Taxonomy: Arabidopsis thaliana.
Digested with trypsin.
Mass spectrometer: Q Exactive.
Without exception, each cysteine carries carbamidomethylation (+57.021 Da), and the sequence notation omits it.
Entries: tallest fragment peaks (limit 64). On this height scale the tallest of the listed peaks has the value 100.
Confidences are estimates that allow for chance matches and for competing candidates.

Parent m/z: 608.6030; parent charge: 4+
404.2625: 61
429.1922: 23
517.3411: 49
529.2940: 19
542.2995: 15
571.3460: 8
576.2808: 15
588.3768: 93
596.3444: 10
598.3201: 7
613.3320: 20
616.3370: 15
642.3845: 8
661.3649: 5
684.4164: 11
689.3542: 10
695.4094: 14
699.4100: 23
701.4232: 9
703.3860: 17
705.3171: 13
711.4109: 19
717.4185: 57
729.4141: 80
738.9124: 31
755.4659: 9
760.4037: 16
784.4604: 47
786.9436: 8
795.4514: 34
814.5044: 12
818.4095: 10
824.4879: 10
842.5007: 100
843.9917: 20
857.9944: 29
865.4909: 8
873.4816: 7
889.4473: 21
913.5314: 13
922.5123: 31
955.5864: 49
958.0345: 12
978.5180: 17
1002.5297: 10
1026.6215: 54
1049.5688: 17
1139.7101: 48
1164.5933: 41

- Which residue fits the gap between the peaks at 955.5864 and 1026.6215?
  Taking the difference yields 71.0351, in agreement with alanine (A), residue mass 71.0371.

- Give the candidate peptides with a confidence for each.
  LSAKESLLLALKDAGGFEALVTGK [99%]

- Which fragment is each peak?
  - y5, 517.34
- y6, 588.38
- y7, 717.42
- y10, 978.52
- y11, 1049.57
- y12, 1164.59
- y14^2, 703.39
- y15^2, 738.91
- y16^2, 795.45
- b5, 529.29
- b6, 616.34
- b7, 729.41
- b8, 842.50
- b9, 955.59
- b10, 1026.62
- b11, 1139.71
- b16^2, 784.46
- b17^2, 857.99
- b18^2, 922.51
- b19^2, 958.03
- y6-17, 571.35
- y7-18, 699.41
- y16-17^2, 786.94
- b6-18, 598.32
- b7-18, 711.41
- b8-18, 824.49
- a7, 701.42
- a8, 814.50

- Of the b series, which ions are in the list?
  b5, b6, b7, b8, b9, b10, b11, b16, b17, b18 and b19.

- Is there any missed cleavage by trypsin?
  The number of missed sites is 2: after K4 and K12.

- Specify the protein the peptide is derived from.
  Probable plastid-lipid-associated protein 13, chloroplastic (PAP13, Q8S9M1), residues 69 to 92 (not unique: other genes encoding it, 1).

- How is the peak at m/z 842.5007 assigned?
  m/z 842.5007, ion b8, the first 8 residues (LSAKESLL), charge 1+.